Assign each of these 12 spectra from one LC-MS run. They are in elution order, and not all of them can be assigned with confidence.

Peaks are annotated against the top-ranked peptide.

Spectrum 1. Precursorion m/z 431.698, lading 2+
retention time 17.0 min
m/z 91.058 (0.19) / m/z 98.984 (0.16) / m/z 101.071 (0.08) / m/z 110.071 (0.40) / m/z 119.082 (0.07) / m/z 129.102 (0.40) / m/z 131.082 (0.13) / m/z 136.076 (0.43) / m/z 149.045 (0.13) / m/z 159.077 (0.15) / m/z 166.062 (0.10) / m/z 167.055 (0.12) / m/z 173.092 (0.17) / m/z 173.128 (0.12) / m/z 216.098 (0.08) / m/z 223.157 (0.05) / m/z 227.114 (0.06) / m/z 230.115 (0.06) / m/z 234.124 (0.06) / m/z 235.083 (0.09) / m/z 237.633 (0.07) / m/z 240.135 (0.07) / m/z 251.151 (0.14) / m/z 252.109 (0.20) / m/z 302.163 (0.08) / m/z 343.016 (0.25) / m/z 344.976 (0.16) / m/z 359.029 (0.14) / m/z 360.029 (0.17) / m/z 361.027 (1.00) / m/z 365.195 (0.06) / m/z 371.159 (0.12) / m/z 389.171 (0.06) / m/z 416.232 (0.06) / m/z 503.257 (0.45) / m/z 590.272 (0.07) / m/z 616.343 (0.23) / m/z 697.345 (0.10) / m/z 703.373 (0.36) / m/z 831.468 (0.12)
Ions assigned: none
Best hit: unidentified

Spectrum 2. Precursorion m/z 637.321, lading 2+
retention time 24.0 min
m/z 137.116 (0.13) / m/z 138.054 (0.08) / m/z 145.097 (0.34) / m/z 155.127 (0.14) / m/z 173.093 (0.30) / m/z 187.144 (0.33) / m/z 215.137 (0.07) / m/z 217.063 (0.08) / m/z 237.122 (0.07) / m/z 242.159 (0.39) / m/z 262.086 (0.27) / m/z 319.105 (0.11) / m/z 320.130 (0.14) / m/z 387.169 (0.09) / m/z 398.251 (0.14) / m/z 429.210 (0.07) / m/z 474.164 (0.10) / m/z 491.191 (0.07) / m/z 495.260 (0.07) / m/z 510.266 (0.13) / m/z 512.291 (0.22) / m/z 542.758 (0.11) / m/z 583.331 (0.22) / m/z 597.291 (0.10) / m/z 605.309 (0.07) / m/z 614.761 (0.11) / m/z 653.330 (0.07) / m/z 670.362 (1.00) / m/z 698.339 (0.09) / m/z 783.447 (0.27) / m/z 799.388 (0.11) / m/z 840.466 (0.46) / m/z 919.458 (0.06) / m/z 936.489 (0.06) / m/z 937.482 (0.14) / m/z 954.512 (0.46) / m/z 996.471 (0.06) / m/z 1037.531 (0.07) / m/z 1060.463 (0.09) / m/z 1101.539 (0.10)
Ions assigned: y1-18 at 137.116; a2 at 145.097; y1 at 155.127; b2 at 173.093; y2 at 242.159; internal-M(+15.99)N at 262.086; internal-M(+15.99)NG at 319.105; b3 at 320.130; y4 at 398.251; b5-17 at 474.164; b5 at 491.191; y5-17 at 495.260; y5 at 512.291; y11-17^2 at 542.758; y6 at 583.331; y7-17 at 653.330; y7 at 670.362; y8 at 783.447; y9 at 840.466; y10-18 at 936.489; y10-17 at 937.482; y10 at 954.512; y11 at 1101.539
Best hit: TAM(+15.99)NGISANGVSK(+8.01) [99%]

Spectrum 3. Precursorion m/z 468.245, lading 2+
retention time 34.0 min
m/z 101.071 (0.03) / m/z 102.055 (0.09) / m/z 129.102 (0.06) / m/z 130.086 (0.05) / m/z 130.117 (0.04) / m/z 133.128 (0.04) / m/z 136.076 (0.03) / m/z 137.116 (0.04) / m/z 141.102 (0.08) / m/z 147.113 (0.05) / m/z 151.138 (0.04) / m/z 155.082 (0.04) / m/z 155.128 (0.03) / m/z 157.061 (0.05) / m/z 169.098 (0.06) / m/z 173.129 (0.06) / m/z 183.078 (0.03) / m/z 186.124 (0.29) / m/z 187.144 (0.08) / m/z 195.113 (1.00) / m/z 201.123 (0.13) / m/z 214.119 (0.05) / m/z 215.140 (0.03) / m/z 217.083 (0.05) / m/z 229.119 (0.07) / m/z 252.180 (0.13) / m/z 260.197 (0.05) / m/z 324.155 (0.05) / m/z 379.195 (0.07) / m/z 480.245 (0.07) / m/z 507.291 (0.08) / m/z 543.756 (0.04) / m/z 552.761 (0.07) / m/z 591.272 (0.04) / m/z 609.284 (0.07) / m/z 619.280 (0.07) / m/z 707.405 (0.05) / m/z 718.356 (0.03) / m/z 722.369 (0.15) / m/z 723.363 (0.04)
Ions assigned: immonium E at 102.055; y1-18 at 133.128; y1 at 151.138; a2 at 186.124; b2 at 214.119; y2 at 379.195; y3 at 480.245; y4-18 at 591.272; y4 at 609.284; y5 at 722.369
Best hit: NVIETC[+125.0477]K[+4.0251] [90%]

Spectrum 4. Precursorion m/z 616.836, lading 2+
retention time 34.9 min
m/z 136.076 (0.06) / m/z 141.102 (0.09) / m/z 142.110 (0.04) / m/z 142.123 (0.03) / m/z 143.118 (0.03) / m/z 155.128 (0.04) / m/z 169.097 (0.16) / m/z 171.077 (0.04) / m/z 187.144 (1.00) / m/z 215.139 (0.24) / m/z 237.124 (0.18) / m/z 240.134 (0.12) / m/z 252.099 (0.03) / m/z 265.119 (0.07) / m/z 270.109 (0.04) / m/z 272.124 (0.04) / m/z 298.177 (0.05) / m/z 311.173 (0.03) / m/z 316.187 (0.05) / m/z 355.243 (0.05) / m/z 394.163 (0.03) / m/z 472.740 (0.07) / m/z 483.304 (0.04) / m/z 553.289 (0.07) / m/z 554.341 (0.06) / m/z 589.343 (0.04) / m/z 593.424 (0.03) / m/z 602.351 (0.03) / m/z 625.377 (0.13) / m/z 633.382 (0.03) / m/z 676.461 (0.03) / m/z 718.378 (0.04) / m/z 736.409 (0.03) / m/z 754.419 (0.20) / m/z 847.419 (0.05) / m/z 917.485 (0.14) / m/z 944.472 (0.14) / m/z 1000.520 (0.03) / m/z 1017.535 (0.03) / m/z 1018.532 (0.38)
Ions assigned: immonium Y at 136.076; y1 at 155.128; a2 at 187.144; b2 at 215.139; internal-TY-28 at 237.124; internal-TY at 265.119; internal-EAA at 272.124; b3-18 at 298.177; b3 at 316.187; y3 at 355.243; internal-TYE at 394.163; y4 at 483.304; y5 at 554.341; y6 at 625.377; y7-18 at 736.409; y7 at 754.419; y8 at 917.485; y9-18 at 1000.520; y9 at 1018.532
Best hit: TITYEAAQTVK(+8.01) [99%]

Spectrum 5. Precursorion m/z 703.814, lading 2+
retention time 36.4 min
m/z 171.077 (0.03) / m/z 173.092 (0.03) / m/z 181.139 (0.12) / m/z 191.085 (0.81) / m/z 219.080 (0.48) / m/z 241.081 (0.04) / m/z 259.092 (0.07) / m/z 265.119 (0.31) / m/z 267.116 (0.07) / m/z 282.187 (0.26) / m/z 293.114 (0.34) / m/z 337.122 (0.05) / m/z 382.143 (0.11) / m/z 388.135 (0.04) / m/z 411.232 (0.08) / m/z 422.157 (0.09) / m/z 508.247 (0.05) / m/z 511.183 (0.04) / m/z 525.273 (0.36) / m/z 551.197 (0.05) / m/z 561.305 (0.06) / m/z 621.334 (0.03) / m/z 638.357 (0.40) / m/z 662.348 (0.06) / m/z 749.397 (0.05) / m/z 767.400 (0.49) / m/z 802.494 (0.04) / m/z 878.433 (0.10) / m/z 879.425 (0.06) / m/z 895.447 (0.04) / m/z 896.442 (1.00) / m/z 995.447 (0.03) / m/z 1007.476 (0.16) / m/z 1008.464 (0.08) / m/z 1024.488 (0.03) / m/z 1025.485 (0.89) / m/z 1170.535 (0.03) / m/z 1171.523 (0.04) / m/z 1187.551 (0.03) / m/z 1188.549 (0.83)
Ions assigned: y1 at 181.139; a2 at 191.085; b2 at 219.080; internal-EE-18 at 241.081; internal-EE at 259.092; internal-YE-28 at 265.119; y2 at 282.187; internal-YE at 293.114; b3 at 382.143; internal-EEE at 388.135; y3 at 411.232; internal-YEE at 422.157; y4-17 at 508.247; b4 at 511.183; y4 at 525.273; internal-YEEE at 551.197; y5-17 at 621.334; y5 at 638.357; y6 at 767.400; y7-18 at 878.433; y7 at 896.442; y8-18 at 1007.476; y8-17 at 1008.464; y8 at 1025.485; y9-18 at 1170.535; y9-17 at 1171.523; y9 at 1188.549
Best hit: SMYEEEINETR(+6.02) [99%]

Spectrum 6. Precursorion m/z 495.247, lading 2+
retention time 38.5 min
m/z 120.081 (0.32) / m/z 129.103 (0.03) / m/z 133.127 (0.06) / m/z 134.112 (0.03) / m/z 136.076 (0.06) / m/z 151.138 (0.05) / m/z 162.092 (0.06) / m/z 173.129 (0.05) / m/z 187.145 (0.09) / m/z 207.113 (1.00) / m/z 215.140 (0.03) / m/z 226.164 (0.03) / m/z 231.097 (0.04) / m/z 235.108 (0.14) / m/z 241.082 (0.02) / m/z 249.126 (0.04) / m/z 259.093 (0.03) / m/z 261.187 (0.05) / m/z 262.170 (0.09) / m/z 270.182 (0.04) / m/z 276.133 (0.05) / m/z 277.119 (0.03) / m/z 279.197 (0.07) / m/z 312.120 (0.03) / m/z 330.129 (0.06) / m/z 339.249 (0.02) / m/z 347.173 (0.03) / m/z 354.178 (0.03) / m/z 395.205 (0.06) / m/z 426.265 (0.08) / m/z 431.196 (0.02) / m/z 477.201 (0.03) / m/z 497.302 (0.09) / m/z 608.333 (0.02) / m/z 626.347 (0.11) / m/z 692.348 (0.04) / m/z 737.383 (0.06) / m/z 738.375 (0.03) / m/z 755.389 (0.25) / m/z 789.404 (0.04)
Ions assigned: immonium F at 120.081; y1-18 at 133.127; y1-17 at 134.112; y1 at 151.138; a2 at 207.113; internal-EE-28 at 231.097; b2 at 235.108; internal-EE-18 at 241.082; internal-FE-28 at 249.126; internal-EE at 259.093; y2-18 at 261.187; y2-17 at 262.170; internal-FQ at 276.133; internal-FE at 277.119; y2 at 279.197; internal-EEA-18 at 312.120; internal-EEA at 330.129; internal-AFQ at 347.173; y3 at 426.265; internal-FEEA at 477.201; y4 at 497.302; y5-18 at 608.333; y5 at 626.347; y6-18 at 737.383; y6 at 755.389
Best hit: SFEEAFQK(+4.03) [99%]

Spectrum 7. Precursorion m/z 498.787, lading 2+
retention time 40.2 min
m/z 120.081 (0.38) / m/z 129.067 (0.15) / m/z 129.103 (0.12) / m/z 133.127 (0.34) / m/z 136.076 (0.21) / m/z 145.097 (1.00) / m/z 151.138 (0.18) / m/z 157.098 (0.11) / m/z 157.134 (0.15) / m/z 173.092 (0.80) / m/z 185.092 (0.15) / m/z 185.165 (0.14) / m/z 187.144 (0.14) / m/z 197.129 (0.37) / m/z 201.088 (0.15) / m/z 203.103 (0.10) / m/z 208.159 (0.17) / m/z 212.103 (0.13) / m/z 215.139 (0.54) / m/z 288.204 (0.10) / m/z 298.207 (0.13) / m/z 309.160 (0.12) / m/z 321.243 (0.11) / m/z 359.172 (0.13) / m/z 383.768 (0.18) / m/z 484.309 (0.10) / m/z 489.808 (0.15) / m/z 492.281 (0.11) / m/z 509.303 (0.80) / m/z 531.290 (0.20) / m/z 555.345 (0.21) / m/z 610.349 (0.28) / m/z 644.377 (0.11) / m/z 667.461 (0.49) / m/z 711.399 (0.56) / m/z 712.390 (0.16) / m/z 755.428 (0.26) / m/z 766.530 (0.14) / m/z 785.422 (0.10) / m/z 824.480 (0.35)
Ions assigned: immonium F at 120.081; y1-18 at 133.127; a2 at 145.097; y1 at 151.138; b2 at 173.092; internal-TT-18 at 185.092; internal-IT-28 at 187.144; internal-IT-18 at 197.129; internal-TT at 203.103; internal-PN at 212.103; internal-IT at 215.139; y2 at 298.207; internal-PNF at 359.172; y4-17 at 492.281; y4 at 509.303; y5 at 610.349; y6 at 711.399; y7 at 824.480
Best hit: TAITTPNFK(+4.03) [99%]

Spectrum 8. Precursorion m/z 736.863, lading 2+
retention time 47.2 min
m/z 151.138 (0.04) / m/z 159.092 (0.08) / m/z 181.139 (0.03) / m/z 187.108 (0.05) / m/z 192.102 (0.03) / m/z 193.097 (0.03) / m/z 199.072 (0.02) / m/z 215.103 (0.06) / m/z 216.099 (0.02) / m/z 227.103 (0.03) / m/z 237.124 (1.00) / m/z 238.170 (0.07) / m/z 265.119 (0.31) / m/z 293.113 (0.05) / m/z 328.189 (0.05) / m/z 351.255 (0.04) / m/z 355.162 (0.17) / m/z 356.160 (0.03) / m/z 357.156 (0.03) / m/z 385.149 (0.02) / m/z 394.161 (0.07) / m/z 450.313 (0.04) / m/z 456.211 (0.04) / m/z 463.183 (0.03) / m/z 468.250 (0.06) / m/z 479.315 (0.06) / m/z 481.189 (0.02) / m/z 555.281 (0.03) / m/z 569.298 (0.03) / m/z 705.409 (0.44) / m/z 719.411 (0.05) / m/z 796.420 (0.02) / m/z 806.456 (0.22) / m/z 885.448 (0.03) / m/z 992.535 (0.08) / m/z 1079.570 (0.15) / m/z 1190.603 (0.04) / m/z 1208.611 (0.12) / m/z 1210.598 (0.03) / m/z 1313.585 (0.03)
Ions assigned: y1 at 151.138; immonium W at 159.092; internal-PE at 227.103; a2 at 237.124; y2 at 238.170; b2 at 265.119; internal-YE at 293.113; y3 at 351.255; internal-PEQ at 355.162; b3 at 394.161; internal-TPEQ at 456.211; b4-18 at 463.183; y4 at 479.315; b4 at 481.189; internal-PEQIS at 555.281; y6 at 705.409; y7 at 806.456; y8 at 992.535; y9 at 1079.570; y10-18 at 1190.603; y10 at 1208.611
Best hit: TYESWTPEQISK(+4.03) [99%]

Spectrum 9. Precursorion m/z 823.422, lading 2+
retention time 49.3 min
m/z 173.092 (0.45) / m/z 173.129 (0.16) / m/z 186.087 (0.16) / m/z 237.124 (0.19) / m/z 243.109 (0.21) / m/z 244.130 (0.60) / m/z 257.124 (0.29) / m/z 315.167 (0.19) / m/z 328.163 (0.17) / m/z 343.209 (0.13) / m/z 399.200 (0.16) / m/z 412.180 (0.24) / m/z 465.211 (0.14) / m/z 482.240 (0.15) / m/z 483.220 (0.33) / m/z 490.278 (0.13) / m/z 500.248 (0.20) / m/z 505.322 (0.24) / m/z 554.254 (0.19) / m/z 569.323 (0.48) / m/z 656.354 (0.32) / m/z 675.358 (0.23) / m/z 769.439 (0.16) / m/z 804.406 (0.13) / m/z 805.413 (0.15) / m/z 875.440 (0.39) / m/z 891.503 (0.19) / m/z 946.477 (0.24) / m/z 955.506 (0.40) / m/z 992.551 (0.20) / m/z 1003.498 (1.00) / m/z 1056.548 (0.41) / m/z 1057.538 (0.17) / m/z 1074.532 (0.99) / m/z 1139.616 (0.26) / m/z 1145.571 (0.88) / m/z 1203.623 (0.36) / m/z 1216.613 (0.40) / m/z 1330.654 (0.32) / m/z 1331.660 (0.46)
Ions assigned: a2 at 173.129; internal-NGA at 243.109; b3 at 315.167; y5-64 at 505.322; y5 at 569.323; y6 at 656.354; y7 at 769.439; y9-64 at 891.503; y9 at 955.506; y10-64 at 992.551; y10 at 1056.548; y11-64 at 1139.616; y11 at 1203.623
Best hit: VTNGAFTGEISPGM(+15.99)IK(+8.01) [85%]

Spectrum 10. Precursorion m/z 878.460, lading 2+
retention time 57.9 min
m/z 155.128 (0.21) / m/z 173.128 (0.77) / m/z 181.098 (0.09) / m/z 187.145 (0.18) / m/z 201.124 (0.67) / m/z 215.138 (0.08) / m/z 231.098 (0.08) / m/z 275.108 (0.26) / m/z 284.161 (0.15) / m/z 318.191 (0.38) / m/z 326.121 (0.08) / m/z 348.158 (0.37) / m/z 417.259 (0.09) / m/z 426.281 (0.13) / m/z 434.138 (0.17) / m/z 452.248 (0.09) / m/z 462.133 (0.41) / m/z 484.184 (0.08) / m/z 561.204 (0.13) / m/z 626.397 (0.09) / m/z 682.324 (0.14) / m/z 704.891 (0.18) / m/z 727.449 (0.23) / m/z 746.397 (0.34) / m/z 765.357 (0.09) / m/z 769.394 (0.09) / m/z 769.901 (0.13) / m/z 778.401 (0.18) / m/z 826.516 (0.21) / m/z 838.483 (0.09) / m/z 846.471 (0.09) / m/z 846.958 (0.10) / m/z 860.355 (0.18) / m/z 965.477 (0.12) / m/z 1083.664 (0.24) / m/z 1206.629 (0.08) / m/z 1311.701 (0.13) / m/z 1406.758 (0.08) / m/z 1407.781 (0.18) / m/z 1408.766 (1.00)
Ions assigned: y1 at 155.128; a2 at 173.128; b2 at 201.124; b3-64 at 284.161; b3 at 348.158; y4 at 426.281; internal-PC[+125.0477]GT at 484.184; y6 at 626.397; internal-PC[+125.0477]GTVV at 682.324; y13^2 at 704.891; y7 at 727.449; y14-18^2 at 769.394; y14-17^2 at 769.901; y14^2 at 778.401; y8 at 826.516; b9-64 at 965.477; y11 at 1083.664; y12 at 1311.701; y13 at 1408.766
Best hit: TVM[+15.9949]PC[+125.0477]GTVVTTVTAVK[+8.0142] [90%]

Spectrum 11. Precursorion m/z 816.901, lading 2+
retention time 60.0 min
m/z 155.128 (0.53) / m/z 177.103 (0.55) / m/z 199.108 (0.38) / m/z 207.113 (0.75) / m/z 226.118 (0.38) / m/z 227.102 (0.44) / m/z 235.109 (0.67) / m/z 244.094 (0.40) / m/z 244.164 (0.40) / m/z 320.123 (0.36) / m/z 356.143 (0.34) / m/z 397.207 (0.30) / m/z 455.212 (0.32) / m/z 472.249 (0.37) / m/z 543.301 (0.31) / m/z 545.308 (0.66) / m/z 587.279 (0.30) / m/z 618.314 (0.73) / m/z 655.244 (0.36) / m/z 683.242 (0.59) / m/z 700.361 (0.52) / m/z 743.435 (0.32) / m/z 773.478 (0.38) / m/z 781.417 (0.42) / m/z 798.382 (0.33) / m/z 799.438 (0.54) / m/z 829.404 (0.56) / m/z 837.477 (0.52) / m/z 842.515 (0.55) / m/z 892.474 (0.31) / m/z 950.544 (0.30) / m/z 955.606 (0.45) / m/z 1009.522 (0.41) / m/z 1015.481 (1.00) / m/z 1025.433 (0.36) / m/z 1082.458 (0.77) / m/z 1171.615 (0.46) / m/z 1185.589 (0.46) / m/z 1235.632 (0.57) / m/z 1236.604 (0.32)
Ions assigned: y1 at 155.128; b5 at 683.242; y8 at 837.477; y9 at 950.544; b9 at 1025.433; b10 at 1082.458
Best hit: C[+125.0477]TTDHISAAGPWLK[+8.0142] [65%]

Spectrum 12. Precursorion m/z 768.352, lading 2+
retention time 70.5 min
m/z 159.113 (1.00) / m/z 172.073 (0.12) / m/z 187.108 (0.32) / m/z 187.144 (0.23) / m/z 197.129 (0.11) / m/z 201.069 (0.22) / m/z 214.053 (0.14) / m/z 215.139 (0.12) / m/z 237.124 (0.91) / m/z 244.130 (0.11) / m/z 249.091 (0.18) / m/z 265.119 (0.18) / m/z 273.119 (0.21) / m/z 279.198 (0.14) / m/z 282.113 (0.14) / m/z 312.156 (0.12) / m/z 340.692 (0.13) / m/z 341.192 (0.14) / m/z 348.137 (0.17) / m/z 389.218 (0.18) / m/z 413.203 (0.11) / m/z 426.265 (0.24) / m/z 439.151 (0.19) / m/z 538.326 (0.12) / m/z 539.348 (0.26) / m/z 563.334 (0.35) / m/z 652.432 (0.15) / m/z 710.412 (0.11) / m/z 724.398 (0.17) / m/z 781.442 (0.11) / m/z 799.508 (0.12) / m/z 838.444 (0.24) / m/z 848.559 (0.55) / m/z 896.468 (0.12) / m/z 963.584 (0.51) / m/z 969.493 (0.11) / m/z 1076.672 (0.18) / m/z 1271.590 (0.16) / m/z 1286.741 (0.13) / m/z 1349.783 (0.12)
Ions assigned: a2 at 237.124; b2 at 265.119; internal-PSID at 413.203; y5 at 563.334; y6 at 710.412; y7 at 781.442; y8 at 896.468; y10 at 1271.590
Best hit: TYC[+125.0477]FDAFPSIDK[+4.0251] [70%]

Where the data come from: The material is from Homo sapiens. Conditions of this sample: strain: HAP1; material: cells; dose: 5 µM; time: 4 hours; extract: diGly (ubiquitin remnant) peptide enrichment. Protein cleavage by trypsin. Instrument = Q Exactive Plus; fragmentation = HCD.